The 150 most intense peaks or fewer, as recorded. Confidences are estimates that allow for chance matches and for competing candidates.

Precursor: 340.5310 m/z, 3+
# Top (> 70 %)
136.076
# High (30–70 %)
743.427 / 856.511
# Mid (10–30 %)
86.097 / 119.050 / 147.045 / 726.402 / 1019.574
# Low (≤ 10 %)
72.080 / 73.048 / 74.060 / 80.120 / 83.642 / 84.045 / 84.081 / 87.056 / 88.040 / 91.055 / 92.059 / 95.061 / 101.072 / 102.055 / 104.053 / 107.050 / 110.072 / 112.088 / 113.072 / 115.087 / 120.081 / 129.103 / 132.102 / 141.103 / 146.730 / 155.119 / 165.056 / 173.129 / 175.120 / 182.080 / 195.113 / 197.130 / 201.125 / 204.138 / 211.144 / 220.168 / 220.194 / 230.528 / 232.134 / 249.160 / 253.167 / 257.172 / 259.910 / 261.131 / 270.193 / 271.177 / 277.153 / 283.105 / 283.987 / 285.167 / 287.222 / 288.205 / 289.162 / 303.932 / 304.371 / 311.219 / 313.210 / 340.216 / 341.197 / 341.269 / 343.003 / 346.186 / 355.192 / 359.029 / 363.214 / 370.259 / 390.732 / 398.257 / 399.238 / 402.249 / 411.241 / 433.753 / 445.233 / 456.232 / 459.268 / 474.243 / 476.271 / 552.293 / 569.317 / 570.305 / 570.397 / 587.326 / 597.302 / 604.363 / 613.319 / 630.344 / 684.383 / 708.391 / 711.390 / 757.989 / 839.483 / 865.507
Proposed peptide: YLRQGNRL
Confidence: 0.99
Elemental formula: C44H74N16O12 | Calculated monoisotopic mass: 1018.5672 Da | Mass error: +3.9 ppm | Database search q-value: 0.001 | Taxon: Homo sapiens | Precursor neutral mass: 1018.571 Da | Residues whose order the peaks leave open: none
Peaks accounted for:
136.076	imm Y
856.511	y7
743.427	y6
86.097	imm L/I
1019.574	precursor
726.402	y6-17
839.483	y7-17
249.160	a2
587.326	y5
459.268	y4
570.305	y5-17
84.045	imm Q-17
132.102	y1
270.193	y2-18
112.088	imm R-17
101.072	imm Q
402.249	y3
87.056	imm N
271.177	y2-17
257.172	int. RQ-28
288.205	y2
456.232	int. RQGN
285.167	int. RQ
277.153	b2

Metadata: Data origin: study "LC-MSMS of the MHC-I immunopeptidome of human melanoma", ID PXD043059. Sample species: Homo sapiens. The sample: extract: MHC class I immunoprecipitated peptides. No protease step here; the peptides were measured undigested. The mass spectrometer used for acquisition was orbitrap.